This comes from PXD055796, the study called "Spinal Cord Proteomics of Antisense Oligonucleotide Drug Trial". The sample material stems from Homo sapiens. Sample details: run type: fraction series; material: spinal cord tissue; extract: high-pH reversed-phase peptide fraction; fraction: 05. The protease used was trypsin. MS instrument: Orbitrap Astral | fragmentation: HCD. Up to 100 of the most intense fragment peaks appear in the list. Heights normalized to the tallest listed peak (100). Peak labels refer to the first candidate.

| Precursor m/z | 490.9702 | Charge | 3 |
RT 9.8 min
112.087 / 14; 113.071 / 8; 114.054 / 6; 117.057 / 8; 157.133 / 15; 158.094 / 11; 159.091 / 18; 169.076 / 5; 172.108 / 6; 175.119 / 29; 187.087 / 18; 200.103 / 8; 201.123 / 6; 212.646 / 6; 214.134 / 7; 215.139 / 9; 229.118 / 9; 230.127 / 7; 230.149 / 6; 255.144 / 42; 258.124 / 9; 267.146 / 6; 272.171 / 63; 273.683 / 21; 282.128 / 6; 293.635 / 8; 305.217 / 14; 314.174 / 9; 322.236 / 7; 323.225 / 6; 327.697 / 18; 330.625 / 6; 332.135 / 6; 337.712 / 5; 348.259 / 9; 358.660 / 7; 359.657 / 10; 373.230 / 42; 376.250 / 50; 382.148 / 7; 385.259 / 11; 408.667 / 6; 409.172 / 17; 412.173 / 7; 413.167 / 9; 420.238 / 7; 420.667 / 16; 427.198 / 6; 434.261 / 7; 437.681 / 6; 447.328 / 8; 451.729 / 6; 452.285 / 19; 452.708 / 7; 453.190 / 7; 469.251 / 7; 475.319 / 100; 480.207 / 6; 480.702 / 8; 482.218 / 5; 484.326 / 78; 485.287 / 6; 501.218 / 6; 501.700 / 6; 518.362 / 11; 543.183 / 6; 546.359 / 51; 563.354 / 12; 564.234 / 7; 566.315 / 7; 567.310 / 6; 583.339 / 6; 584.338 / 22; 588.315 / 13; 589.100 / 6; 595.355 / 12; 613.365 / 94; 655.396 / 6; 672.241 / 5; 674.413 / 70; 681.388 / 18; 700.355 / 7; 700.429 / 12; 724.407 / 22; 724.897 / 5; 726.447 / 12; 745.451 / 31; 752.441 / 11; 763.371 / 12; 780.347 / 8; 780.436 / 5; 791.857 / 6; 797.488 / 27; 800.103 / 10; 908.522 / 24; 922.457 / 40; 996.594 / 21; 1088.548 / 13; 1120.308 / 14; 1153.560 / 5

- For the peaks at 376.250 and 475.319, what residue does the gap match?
  The gap equals 99.069 and corresponds to valine (V), which has a residue mass of 99.068.

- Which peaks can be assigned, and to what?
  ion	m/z
b2+	475.319
y5+	613.365
y4+	484.326
b4+	674.413
y2+	272.171
b3+	546.359
b1+	376.250
y2-NH3+	255.144
b5+	745.451
y1+	175.119
y7+	797.488
y8-NH3+	908.522
y9+	996.594
R-NH3 immonium	112.087
y6+	726.447
y5-H2O+	595.355
a3+	518.362
y1-NH3+	158.094
y3+	385.259
EV internal	229.118
a1+	348.259
AQ internal	200.103
a2+	447.328
AQ-CO internal	172.108
prec-NH3+++	485.287
EV-CO internal	201.123

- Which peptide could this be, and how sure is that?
  (+304.21)-AVAQALEVIPR, probability 0.99

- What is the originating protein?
  T-complex protein 1 subunit gamma (CCT3, P49368), residues 439 to 449.

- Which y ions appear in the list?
  y1, y2, y3, y4, y5, y6, y7 and y9.

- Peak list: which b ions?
  b1, b2, b3, b4 and b5.

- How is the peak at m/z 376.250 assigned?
  For m/z 376.250, the assignment is b1+: the first residue (A), charge 1+.